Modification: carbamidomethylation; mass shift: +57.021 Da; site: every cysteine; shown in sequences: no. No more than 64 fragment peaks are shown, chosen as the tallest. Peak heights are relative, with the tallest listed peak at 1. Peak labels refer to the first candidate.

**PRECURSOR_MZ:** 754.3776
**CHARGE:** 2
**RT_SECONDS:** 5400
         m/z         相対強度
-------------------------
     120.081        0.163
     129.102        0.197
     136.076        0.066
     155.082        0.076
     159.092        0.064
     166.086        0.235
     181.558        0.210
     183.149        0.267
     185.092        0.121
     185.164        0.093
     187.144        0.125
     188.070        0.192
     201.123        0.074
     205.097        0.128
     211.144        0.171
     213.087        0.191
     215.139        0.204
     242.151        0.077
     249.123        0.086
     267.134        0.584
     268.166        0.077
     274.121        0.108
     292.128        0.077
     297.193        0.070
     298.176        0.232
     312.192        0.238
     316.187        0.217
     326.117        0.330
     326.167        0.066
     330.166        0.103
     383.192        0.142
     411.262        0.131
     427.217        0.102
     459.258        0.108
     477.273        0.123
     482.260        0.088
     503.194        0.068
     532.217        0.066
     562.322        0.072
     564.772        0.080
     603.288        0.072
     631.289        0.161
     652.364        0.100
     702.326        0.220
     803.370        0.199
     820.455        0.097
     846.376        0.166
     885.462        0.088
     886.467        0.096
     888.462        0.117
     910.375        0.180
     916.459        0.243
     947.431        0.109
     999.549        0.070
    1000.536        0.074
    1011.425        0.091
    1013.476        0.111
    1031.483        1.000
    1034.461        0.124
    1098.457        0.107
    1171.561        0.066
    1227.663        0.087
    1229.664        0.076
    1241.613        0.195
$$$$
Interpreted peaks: 166.086: y1 +F | 267.134: y2 +T | 477.273: y4 +PI | 532.217: b4 | 631.289: b5 +V | 702.326: b6 +A | 803.370: b7 +T | 916.459: b8 +L | 1031.483: b9 +D | 564.772: b10++ +P | 1241.613: b11 +I | 249.123: y2-H2O | 459.258: y4-H2O | 1013.476: b9-H2O | 603.288: a5 | 888.462: a8 | 312.192: internal PIT | 330.166: internal TLD | 427.217: internal TLDP | 503.194: internal CENV | 120.081: imm. F
Proposed sequence: KCENVATLDPITF
Confidence: 0.99
Mods: only the fixed ones
Chemical formula: C66H106N16O22S
Precursor mass error: +1.2 ppm
Share of listed intensity explained: 44%
Backbone bonds with an ion: 9 of 12
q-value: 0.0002
Source protein: Neurexin-1 (NRXN1, Q9ULB1)

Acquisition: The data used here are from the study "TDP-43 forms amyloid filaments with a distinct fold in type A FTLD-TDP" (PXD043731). Species sampled: Homo sapiens. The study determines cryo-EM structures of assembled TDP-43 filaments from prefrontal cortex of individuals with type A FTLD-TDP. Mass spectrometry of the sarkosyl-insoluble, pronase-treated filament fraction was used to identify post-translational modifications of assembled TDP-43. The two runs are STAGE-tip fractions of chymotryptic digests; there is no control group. For digestion, chymotrypsin was used. Acquisition: HCD on Orbitrap Eclipse.